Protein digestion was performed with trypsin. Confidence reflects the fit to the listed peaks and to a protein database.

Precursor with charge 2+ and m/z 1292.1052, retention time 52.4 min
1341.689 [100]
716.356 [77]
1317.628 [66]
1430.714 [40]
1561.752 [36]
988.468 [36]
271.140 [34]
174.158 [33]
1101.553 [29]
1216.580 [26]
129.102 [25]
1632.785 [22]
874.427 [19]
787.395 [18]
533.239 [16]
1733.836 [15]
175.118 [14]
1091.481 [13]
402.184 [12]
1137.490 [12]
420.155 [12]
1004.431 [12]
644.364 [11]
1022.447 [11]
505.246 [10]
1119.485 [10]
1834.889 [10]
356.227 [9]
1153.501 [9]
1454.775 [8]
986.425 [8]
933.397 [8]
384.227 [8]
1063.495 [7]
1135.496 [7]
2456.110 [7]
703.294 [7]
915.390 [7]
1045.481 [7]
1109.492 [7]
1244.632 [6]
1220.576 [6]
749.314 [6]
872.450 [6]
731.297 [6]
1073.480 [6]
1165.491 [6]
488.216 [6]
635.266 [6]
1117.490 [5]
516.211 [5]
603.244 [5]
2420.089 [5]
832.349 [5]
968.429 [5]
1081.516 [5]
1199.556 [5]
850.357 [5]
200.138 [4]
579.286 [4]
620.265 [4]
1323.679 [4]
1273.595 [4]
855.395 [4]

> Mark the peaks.
175.118 y1 +R
716.356 y6
787.395 y7 +A
874.427 y8 +S
988.468 y9 +N
1101.553 y10 +I
1216.580 y11 +D
1317.628 y12 +T
1430.714 y13 +I
1561.752 y14 +M
1632.785 y15 +A
1733.836 y16 +T
1834.889 y17 +T
420.155 b4
533.239 b5 +I
620.265 b6 +S
749.314 b7 +E
850.357 b8 +T
1022.447 b10 +TA
1199.556 y11-17
516.211 b5-17
603.244 b6-17
731.297 b7-18
832.349 b8-18
933.397 b9-18
1004.431 b10-18
505.246 a5

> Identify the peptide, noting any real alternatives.
MSSNISETTAMITDINSAPSEIDR (99%)

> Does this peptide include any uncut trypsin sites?
There are none.